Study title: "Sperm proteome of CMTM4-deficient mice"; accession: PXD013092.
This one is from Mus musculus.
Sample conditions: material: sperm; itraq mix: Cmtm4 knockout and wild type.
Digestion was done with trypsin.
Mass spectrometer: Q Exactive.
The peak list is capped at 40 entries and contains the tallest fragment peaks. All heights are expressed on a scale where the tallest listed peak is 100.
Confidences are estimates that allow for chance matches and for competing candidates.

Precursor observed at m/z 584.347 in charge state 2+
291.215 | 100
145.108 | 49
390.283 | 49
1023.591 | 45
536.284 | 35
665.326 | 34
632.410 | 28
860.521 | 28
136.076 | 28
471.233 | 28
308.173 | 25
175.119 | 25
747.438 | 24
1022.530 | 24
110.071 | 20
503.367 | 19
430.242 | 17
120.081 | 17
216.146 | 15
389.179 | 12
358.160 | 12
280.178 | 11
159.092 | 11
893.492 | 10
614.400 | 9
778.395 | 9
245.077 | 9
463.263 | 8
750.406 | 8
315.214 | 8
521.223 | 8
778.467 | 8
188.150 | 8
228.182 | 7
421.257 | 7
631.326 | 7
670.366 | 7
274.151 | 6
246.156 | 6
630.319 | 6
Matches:
- (itraq4)-YLDEIVK(itraq4)	confident
Formula: C49[13C]6H90N10[15N]2O15
Calculated mass: 1166.6791 Da
Intensity explained: 59%
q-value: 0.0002
Protein match: Nucleoprotein TPR (Tpr, F6ZDS4)
Protein positions: 496-502
Measured neutral mass: 1166.679 Da
Order not fixed by the main ion series: none
Fragment ions: immonium Y 136.08; tag ion 145.11; internal DE 245.08; a1 280.18; y1 291.22; b1 308.17; internal LDE 358.16; y2 390.28; b2 421.26; y3 503.37; b3 536.28; y4-H2O 614.40; y4 632.41; b4 665.33; y5 747.44; y6 860.52